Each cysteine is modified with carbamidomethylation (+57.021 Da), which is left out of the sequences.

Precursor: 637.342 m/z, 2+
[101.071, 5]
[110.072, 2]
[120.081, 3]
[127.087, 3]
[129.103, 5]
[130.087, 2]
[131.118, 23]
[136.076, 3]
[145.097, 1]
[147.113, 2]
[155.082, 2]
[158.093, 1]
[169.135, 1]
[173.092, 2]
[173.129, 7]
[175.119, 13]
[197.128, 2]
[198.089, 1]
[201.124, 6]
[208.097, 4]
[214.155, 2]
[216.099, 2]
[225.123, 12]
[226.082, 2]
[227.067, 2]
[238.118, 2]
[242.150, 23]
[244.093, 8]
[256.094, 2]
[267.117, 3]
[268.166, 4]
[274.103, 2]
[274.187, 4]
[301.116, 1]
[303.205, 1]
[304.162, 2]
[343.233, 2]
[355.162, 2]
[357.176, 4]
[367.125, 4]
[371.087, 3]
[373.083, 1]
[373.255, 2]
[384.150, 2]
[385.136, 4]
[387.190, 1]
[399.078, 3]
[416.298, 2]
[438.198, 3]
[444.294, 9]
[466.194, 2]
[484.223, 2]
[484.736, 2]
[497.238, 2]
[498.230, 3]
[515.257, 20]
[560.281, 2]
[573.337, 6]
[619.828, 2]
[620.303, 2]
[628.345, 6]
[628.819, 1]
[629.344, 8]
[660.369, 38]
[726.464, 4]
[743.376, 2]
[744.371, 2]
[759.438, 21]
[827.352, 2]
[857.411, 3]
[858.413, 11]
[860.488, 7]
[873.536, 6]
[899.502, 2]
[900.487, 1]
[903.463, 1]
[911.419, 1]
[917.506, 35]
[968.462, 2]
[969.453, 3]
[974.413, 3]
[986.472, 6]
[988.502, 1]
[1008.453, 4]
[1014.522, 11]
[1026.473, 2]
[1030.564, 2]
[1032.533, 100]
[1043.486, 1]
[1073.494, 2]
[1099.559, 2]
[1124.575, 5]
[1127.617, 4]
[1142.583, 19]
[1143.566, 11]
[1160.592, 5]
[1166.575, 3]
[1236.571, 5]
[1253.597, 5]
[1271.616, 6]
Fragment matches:
175.119: y1+
274.187: y2+
373.255: y3+
444.294: y4+
573.337: y5+
660.369: y6+
759.438: y7+
860.488: y8+
917.506: y9+
1032.533: y10+
1160.592: y11+
242.150: b2+
357.176: b3+
1099.559: b11+
158.093: y1-NH3+
899.502: y9-H2O+
900.487: y9-NH3+
1014.522: y10-H2O+
1142.583: y11-H2O+
1143.566: y11-NH3+
225.123: b2-NH3+
497.238: b5-H2O+
214.155: a2+
173.129: int(TV-CO)
201.124: int(TV)
216.099: int(QN(deam)-CO)
244.093: int(QN(deam))
256.094: int(N(deam)GT-H2O)
274.103: int(N(deam)GT)
301.116: int(QN(deam)G)
387.190: int(VSEA)
101.071: Q immonium
Interpretation: IQN(deam)GTVSEAVVR
Match confidence: near certain, 99%
PTMs: deamidation on N3
Calculated mass: 1272.6674 Da
Backbone bonds with an ion: 11 of 11
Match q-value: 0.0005
From protein: Fructose-bisphosphate aldolase, glycosomal (ALD, P07752)
Residues the ladder does not order: none

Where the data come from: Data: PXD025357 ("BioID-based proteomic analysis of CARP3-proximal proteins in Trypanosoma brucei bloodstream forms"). This sample is of Trypanosoma brucei origin. The sample: material: cells; time: bloodstream form. Proteolysis: trypsin. Which instrument? Q Exactive. Charge deconvolution was applied to those fragments whose charge was readable.